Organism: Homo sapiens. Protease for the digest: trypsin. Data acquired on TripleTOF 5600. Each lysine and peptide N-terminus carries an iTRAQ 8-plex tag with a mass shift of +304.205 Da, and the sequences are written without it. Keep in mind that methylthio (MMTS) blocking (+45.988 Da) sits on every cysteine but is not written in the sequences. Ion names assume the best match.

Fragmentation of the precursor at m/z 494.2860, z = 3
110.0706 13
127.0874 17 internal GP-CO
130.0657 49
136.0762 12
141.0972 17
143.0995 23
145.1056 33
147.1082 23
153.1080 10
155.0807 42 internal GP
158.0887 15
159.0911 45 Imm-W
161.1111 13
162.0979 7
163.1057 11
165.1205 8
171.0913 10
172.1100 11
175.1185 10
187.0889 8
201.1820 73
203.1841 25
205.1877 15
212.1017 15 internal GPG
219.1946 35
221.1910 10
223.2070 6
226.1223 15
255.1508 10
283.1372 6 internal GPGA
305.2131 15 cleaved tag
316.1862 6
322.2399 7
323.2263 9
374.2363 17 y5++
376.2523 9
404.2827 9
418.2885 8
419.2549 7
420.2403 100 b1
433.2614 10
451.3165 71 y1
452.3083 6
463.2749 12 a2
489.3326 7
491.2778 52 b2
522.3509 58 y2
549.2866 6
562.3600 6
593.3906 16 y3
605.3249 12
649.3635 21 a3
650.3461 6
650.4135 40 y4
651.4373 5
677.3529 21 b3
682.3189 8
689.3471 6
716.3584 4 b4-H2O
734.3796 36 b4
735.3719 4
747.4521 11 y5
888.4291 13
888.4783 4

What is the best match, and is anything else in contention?
DAWGPGAAK
Confidence: 0.99

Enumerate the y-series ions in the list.
y1, y2, y3, y4 and y5.

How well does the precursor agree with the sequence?
We calculate m/z 494.2838, so the error is +4.5 ppm.

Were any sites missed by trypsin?
The peptide contains none.